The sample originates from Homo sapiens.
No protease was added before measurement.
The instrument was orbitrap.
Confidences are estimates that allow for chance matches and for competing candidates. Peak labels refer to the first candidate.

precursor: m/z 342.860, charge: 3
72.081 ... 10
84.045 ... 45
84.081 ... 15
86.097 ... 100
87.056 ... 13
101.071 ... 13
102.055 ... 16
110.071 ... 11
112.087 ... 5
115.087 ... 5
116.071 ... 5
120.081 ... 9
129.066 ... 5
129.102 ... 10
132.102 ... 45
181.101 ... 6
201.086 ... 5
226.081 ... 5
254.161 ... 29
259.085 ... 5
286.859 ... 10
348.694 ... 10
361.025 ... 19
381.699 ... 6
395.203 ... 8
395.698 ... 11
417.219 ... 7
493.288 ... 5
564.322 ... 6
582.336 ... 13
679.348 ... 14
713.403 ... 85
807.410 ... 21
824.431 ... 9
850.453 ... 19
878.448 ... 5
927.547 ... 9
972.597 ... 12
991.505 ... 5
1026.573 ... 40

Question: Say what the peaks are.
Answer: y1 +L at 132.102 | b2 +RP at 254.161 | b5 +KAE at 582.336 | b6²⁺ +N at 348.694 | b7 +Q at 824.431 | b5-H2O at 564.322 | b6-NH3 at 679.348 | b7-NH3 at 807.410 | b8-NH3 at 878.448 | precursor at 1026.573 | imm. E-H2O at 84.045 | imm. K-NH3 at 84.081 | imm. L/I at 86.097 | imm. N at 87.056 | imm. Q at 101.071 | imm. E at 102.055 | imm. R-NH3 at 112.087

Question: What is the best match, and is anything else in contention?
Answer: RPKAENQAL 0.99